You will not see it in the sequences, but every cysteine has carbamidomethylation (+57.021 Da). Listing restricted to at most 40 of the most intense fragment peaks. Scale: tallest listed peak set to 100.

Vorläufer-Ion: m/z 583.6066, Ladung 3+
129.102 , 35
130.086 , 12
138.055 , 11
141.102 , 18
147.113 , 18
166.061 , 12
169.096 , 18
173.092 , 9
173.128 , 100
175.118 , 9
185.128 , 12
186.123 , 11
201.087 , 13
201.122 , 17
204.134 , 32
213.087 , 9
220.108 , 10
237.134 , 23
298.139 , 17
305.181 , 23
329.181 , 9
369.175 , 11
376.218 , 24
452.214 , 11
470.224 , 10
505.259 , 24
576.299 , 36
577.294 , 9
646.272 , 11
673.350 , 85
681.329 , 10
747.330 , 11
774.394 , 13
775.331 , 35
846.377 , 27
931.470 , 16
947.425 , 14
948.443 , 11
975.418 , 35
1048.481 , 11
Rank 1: SLCREEAETPAEATGK
Assignment confidence: 99%
Modified residues: only the fixed ones
Molecular formula: C70H117N21O29S
Precursor mass error: -3.8 ppm
Explained intensity: 73%
Protein match: Protein KRI1 homolog (KRI1, Q8N9T8)
Location: 589-604
Protein's organism: Homo sapiens
Residues whose order the peaks leave open: S1-L2, C3-A7
Fragment annotation:
129.102 , 35 [y1-18]
130.086 , 12 [y1-17]
138.055 , 11 [?]
141.102 , 18 [internal PA-28]
147.113 , 18 [y1]
166.061 , 12 [?]
169.096 , 18 [internal PA]
173.092 , 9 [internal AT]
173.128 , 100 [a2]
175.118 , 9 [?]
185.128 , 12 [?]
186.123 , 11 [y2-18]
201.087 , 13 [internal EA]
201.122 , 17 [b2]
204.134 , 32 [y2]
213.087 , 9 [?]
220.108 , 10 [?]
237.134 , 23 [?]
298.139 , 17 [internal PAE]
305.181 , 23 [y3]
329.181 , 9 [?]
369.175 , 11 [internal PAEA]
376.218 , 24 [y4]
452.214 , 11 [?]
470.224 , 10 [internal PAEAT]
505.259 , 24 [y5]
576.299 , 36 [y6]
577.294 , 9 [?]
646.272 , 11 [?]
673.350 , 85 [y7]
681.329 , 10 [?]
747.330 , 11 [?]
774.394 , 13 [y8]
775.331 , 35 [?]
846.377 , 27 [b7]
931.470 , 16 [?]
947.425 , 14 [a8]
948.443 , 11 [?]
975.418 , 35 [b8]
1048.481 , 11 [?]

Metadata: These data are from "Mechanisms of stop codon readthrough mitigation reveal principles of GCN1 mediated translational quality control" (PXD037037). Species listed for the study: Caenorhabditis elegans and Homo sapiens. Cleaved with trypsin. Setup: Q Exactive HF, HCD.